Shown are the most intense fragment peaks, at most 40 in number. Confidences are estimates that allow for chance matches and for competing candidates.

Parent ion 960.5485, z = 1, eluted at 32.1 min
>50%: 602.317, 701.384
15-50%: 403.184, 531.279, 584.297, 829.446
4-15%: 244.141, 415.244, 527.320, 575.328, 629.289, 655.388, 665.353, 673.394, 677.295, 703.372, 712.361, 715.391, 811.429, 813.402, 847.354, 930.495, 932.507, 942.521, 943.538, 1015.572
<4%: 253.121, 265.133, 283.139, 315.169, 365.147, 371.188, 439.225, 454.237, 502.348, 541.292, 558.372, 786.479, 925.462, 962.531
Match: SSIDKAVQL, firm
Modifications: none | Molecular formula: C41H73N11O15 | Calculated mass: 959.5288 Da | Precursor error: +13.0 ppm | Backbone bonds with an ion: 7 of 8 | Protein: Sterol regulatory element-binding protein 1 (SREBF1, P36956) | Position in protein: 963-971 | Neutral mass: 959.541 Da | Order not shown by the fragments: none
Fragment assignments:
558.37 → y5
673.39 → y6
786.48 → y7
403.18 → b4
531.28 → b5
602.32 → b6
701.38 → b7
829.45 → b8
655.39 → y6-H2O
584.30 → b6-H2O
811.43 → b8-H2O
942.52 → prec-H2O
315.17 → internal DKA

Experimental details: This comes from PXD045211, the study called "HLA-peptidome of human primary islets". The sample was sourced from Homo sapiens. Sample conditions: material: pancreatic islets; clinical group: non-diabetic donor; treatment: none (untreated); extract: HLA class I-bound peptides (W6/32 immunoprecipitation). The analysis was done without digesting the sample with a protease. The mass spectrometer was timsTOF SCP.